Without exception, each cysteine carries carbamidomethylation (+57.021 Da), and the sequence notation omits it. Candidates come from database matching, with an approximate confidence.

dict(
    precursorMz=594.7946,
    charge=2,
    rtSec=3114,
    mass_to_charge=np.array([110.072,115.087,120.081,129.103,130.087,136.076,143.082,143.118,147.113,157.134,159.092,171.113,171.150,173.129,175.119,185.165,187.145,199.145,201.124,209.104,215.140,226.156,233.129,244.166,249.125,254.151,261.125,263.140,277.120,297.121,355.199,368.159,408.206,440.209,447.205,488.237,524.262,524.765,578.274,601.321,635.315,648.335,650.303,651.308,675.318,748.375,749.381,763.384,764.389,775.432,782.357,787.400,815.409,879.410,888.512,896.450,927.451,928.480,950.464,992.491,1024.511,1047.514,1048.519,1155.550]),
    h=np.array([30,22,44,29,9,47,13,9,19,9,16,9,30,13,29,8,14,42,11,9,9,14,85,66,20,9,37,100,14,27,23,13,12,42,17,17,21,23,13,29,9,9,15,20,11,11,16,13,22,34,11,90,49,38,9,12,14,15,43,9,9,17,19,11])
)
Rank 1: AHQANQLYPF, probability 75%
Peaks accounted for: immonium H 110.072, immonium F 120.081, immonium Y 136.076, b2 209.104, y2 263.140, b6 650.303, b7 763.384

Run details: The origin of the sample is Zalophus californianus. Sample details: material: cerebrospinal fluid; setting: stranded animals in rehabilitation, collected post-mortem. The peptides result from digestion with trypsin. For these measurements the instrument was Orbitrap Fusion Lumos.